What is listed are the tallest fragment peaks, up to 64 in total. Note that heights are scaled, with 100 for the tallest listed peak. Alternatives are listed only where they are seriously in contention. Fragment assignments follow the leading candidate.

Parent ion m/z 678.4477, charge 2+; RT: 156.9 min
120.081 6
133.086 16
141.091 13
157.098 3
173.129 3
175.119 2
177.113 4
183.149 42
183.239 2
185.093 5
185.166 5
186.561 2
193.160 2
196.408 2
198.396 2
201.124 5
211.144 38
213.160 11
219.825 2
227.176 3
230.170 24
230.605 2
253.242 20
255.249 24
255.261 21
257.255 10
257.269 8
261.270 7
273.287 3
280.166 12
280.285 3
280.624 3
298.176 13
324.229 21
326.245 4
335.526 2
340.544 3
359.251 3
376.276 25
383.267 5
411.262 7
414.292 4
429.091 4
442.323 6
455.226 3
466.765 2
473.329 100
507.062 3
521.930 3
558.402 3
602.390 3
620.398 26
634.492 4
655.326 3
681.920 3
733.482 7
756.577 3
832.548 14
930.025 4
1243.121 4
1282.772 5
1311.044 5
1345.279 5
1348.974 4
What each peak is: 376.28 y1, 473.33 y2, 620.40 y3, 733.48 y4, 832.55 y5, 201.12 b2, 298.18 b3, 411.26 b4, 359.25 y1-NH3, 602.39 y3-H2O, 280.17 b3-H2O, 173.13 a2, 383.27 a4, 324.23 PII internal, 326.25 IIV internal, 120.08 F immonium, 230.17 intact tag
Possible sequences:
- LSPIIVLFPK[TMT6plex] (99%)
Molecular formula: C65[13C]4H115N12[15N]O14
Monoisotopic mass: 1354.8791 Da
Observed mass: 1354.881 Da
Order not shown by the fragments: L1-S2

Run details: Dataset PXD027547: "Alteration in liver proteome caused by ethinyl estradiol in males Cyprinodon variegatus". The sample analysed here came from Cyprinodon variegatus. The sample: run type: fraction series; material: liver; sex: male; TMT mix: 5 ethinyl estradiol 100 ng/L pools and 5 solvent control (DMSO) pools; time: 7 days exposure. The proteins had been digested by trypsin. Recorded on LTQ Orbitrap Elite.